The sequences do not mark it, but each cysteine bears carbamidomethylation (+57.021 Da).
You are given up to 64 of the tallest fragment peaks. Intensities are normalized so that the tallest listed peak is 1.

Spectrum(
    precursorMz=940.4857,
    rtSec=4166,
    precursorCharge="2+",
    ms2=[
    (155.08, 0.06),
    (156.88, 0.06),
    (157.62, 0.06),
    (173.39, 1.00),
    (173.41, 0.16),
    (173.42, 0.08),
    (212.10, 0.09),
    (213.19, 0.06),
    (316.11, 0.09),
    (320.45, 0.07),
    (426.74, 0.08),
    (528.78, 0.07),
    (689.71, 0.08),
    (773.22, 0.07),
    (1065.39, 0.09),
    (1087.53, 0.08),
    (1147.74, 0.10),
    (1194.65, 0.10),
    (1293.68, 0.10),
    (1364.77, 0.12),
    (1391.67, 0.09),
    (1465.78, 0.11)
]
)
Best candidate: DEAVTAVETLLTYLGER (fair)
Neutral mass: 1878.957 Da
Peak identities: 316.11 b3, 1194.65 y10, 1364.77 y12, 1465.78 y13

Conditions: The sample was taken from Ferrimicrobium acidiphilum DSM 19497. The sample: run type: fraction series; strain: DSM 19497; material: cells; fraction: basic reverse phase fraction 01. The protease here was trypsin. MS/MS on Orbitrap Fusion, fragmentation by HCD.